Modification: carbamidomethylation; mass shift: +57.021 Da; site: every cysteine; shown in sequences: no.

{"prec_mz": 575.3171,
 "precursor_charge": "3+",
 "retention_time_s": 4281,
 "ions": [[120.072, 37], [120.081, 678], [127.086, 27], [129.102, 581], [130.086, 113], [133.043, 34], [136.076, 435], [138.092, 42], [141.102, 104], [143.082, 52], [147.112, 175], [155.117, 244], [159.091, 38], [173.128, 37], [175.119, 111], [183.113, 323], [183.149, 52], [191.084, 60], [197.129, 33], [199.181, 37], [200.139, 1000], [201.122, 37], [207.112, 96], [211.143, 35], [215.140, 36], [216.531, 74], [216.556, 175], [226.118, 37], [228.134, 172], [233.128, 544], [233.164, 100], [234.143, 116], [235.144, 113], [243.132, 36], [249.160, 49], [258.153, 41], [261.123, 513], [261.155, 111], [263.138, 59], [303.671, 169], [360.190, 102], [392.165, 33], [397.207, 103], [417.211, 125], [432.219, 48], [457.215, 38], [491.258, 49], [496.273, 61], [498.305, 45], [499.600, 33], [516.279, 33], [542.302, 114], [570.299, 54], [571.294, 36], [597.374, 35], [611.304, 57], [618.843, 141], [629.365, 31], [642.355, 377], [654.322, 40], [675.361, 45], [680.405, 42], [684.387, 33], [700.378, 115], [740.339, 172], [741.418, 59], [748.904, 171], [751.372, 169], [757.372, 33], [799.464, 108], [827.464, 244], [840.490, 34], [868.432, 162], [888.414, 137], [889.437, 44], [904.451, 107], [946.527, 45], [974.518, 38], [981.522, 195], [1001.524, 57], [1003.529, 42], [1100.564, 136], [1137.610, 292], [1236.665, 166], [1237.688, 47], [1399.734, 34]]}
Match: NLPYVGVLKEDVYSK (prob. 0.90)
Mods: none
Formula: C80H126N18O24
Monoisotopic mass: 1722.9192 Da
Precursor mass error: +5.9 ppm
Bonds covered: 12 of 14
Precursor neutral mass: 1722.929 Da
Peak annotations:
129.102 → y1-H2O
130.086 → y1-NH3
136.076 → imm. Y
147.112 → y1
200.139 → a2
228.134 → b2
234.143 → y2
360.190 → internal-PYV
397.207 → y3
417.211 → internal-PYVG
491.258 → y8^2
496.273 → y4
499.600 → y13^3
516.279 → internal-PYVGV
570.299 → b5-NH3
611.304 → y5
618.843 → y11^2
629.365 → internal-PYVGVL
700.378 → y12^2
740.339 → y6
748.904 → y13^2
868.432 → y7
981.522 → y8
1137.610 → y10
1236.665 → y11
1399.734 → y12

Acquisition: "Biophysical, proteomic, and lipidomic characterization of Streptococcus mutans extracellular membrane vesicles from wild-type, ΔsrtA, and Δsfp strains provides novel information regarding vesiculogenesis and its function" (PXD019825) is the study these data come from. The biological material was derived from Streptococcus mutans serotype C. The proteins had been digested by trypsin. For these measurements the instrument was Q Exactive HF.